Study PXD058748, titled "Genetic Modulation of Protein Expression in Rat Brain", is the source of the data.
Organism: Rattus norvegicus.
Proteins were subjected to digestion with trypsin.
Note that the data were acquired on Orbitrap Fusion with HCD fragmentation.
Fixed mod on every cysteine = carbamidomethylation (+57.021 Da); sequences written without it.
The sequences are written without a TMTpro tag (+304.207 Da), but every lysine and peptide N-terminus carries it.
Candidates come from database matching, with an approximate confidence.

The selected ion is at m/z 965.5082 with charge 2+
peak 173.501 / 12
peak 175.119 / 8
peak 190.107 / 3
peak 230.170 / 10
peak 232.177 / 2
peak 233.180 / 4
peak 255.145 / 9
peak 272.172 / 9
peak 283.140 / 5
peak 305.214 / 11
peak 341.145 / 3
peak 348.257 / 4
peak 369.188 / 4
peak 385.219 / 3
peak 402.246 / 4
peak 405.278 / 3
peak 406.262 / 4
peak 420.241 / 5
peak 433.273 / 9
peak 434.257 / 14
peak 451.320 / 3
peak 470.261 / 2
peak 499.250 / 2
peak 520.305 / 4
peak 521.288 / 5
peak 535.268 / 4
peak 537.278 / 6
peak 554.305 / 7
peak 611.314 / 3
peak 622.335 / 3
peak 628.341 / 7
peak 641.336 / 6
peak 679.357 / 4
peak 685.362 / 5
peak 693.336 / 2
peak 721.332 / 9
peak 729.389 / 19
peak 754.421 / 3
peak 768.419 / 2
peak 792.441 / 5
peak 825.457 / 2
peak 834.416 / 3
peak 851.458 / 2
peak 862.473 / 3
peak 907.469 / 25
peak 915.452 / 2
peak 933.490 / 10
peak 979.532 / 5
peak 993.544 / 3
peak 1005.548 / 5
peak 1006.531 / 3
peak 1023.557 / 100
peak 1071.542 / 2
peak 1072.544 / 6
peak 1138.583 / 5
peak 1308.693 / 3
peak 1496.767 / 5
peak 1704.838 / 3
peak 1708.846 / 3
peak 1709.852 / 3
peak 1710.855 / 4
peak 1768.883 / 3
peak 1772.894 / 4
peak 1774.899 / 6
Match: ESTGLDPTALSPANPR (high)
Elemental formula: C76[13C]7H137N21[15N]2O29
Error: -5.7 ppm
Matched intensity: 57%
Bonds covered: 12 of 15
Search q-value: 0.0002
Protein's organism: Rattus norvegicus
Order taken from the database: P7-T8, P12-N14
Assigned peaks:
- 175.12: y_1
- 255.15: y_2-NH3
- 272.17: y_2
- 283.14: internal-PAN
- 305.21: tag ion
- 369.19: y_3-NH3
- 406.26: a_1
- 434.26: b_1
- 470.26: internal-PTALS
- 521.29: b_2
- 537.28: y_5-NH3
- 554.31: y_5
- 622.34: b_3
- 641.34: y_6
- 679.36: b_4
- 754.42: y_7
- 792.44: b_5
- 825.46: y_8
- 907.47: b_6
- 1005.55: y_10-H2O
- 1006.53: y_10-NH3
- 1023.56: y_10
- 1138.58: y_11
- 1308.69: y_13
- 1496.77: y_15
Likely also present: QSFTM(+15.99)VADTPENLR (2+, m/z 964.99): y_3 402.25, b_2 520.31, y_5 628.34, y_6 729.39, b_4 768.42, b_5 915.45